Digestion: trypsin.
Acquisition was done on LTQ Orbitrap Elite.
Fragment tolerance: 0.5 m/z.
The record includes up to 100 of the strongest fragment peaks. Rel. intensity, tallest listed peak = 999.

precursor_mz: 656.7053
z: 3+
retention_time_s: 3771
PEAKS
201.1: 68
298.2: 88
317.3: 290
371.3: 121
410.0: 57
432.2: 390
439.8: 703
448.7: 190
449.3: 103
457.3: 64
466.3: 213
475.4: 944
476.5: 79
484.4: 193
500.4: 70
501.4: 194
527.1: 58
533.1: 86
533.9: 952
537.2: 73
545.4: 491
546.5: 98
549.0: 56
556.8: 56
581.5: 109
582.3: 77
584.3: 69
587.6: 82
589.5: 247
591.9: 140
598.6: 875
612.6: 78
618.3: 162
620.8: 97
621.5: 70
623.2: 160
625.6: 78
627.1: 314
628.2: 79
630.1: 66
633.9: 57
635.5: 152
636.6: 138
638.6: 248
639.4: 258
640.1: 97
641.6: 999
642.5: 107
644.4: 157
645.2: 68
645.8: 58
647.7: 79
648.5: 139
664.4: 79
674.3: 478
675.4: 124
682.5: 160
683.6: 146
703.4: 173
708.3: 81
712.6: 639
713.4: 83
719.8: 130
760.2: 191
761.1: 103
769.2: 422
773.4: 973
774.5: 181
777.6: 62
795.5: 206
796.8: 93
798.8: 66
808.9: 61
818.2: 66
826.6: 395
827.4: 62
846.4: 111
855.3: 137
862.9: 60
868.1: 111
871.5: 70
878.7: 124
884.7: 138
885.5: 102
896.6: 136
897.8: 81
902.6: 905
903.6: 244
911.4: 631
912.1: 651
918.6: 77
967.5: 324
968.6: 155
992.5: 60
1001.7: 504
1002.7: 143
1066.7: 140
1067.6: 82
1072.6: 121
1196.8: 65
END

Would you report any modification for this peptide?
None to report.

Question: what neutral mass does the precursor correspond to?
1967.094 Da, the result of (m/z minus 1.00728) times 3.

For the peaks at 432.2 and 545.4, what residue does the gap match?
For a gap of 113.2, the match is leucine or isoleucine (L/I), with residue mass 113.1.

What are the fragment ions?
317.3 = y3, 432.2 = y4, 545.4 = y5, 674.3 = y6, 773.4 = y7, 902.6 = y8, 1001.7 = y9, 501.4 = y9++, 1072.6 = y10, 587.6 = y11++, 371.3 = b3, 581.5 = b5, 682.5 = b6, 795.5 = b7, 896.6 = b8, 967.5 = b9, 484.4 = b9++, 1066.7 = b10, 533.9 = b10++, 598.6 = b11++, 712.6 = b13++, 769.2 = b14++, 826.6 = b15++, 855.3 = b16++, 911.4 = b17++, 664.4 = b6-H2O, 777.6 = b7-H2O, 589.5 = b11-H2O++, 546.5 = y5 isotope, 675.4 = y6 isotope, 774.5 = y7 isotope, 903.6 = y8 isotope, 968.6 = b9 isotope, 1002.7 = y9 isotope, 1067.6 = b10 isotope

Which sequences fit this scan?
1) RVDPLTLTAVEVEIDGIK (prob. 99%)